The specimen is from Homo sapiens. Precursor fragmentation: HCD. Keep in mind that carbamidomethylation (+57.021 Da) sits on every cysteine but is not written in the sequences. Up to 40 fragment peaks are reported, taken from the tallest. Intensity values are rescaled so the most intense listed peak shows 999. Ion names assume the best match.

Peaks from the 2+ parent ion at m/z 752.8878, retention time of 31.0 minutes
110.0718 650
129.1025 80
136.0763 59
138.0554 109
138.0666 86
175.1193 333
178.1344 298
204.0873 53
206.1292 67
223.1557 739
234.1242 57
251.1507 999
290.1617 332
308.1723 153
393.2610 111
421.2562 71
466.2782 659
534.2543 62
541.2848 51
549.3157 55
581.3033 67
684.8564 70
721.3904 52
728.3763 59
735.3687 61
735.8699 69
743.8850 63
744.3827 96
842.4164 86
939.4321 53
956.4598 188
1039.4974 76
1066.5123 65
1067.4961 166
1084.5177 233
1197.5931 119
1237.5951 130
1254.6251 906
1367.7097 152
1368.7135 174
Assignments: 175.1193 (y1 +R) | 466.2782 (y3 +YK) | 581.3033 (y4 +D) | 728.3763 (y5 +F) | 842.4164 (y6 +N) | 956.4598 (y7 +N) | 1084.5177 (y8 +Q) | 1197.5931 (y9 +I) | 1254.6251 (y10 +G) | 1367.7097 (y11 +L) | 251.1507 (b2 +HL) | 308.1723 (b3 +G) | 421.2562 (b4 +I) | 549.3157 (b5 +Q) | 1039.4974 (b9) | 939.4321 (y7-NH3) | 1066.5123 (y8-H2O) | 1067.4961 (y8-NH3) | 534.2543 (y8-NH3++) | 1237.5951 (y10-NH3) | 290.1617 (b3-H2O) | 223.1557 (a2) | 393.2610 (a4) | 743.8850 (precursor-H2O++) | 110.0718 (imm. H) | 136.0763 (imm. Y) | 744.3827 (precursor-H2O++ 13C) | 1368.7135 (y11 13C)
Rank 1: HLGIQNNFDYKR
Match confidence: high, 99%
Calculated monoisotopic mass: 1503.7583 Da; Precursor mass error: +1.9 ppm; Backbone bonds with an ion: 10 of 11; Taxon: Homo sapiens; Observed mass: 1503.761 Da; Residues whose order the peaks leave open: Y10-K11